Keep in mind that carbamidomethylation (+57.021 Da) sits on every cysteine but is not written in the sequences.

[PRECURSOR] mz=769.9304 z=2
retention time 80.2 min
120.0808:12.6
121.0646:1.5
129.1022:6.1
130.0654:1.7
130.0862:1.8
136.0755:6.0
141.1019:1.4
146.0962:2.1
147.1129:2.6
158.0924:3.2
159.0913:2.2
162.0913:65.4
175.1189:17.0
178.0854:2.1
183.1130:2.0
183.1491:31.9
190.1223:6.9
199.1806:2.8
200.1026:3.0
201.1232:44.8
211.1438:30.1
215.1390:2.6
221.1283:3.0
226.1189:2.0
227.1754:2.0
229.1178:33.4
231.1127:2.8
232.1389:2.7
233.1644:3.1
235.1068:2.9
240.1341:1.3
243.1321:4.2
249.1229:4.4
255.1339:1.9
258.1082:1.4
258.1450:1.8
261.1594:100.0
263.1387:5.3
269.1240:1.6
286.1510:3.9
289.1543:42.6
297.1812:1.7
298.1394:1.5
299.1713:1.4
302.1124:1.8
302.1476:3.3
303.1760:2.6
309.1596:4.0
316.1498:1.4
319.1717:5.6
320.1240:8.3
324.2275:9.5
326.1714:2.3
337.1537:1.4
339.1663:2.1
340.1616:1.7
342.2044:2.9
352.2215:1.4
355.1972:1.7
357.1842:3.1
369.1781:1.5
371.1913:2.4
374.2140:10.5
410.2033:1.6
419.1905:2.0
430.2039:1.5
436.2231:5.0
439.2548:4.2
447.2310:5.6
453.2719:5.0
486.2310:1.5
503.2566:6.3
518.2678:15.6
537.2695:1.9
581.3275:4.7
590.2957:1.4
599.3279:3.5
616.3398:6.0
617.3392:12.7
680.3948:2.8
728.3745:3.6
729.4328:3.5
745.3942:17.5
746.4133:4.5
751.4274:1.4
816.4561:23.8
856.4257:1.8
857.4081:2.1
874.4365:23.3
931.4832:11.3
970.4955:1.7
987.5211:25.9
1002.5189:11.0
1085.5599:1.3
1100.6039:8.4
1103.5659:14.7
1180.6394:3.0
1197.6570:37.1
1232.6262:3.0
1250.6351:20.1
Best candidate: DLLPLLEQVAQSGR (0.99)
PTMs: none
Molecular formula: C67H115N19O22
Residues the ladder does not order: D1-L2
Ion assignments: 175.1189 -> y1; 232.1389 -> y2; 319.1717 -> y3; 447.2310 -> y4; 518.2678 -> y5; 617.3392 -> y6; 745.3942 -> y7; 874.4365 -> y8; 987.5211 -> y9; 1100.6039 -> y10; 1197.6570 -> y11; 599.3279 -> y11++; 229.1178 -> b2; 342.2044 -> b3; 439.2548 -> b4; 158.0924 -> y1-NH3; 302.1476 -> y3-NH3; 430.2039 -> y4-NH3; 728.3745 -> y7-NH3; 856.4257 -> y8-H2O; 857.4081 -> y8-NH3; 970.4955 -> y9-NH3; 1180.6394 -> y11-NH3; 201.1232 -> a2; 299.1713 -> int(QVA); 324.2275 -> int(LLP); 371.1913 -> int(LEQ); 453.2719 -> int(PLLE); 581.3275 -> int(PLLEQ); 680.3948 -> int(PLLEQV)

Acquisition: Origin (species): Treponema denticola ATCC 35405. Conditions of this sample: strain: ATCC 35405. The proteins were cleaved with trypsin. These spectra were measured on Q Exactive.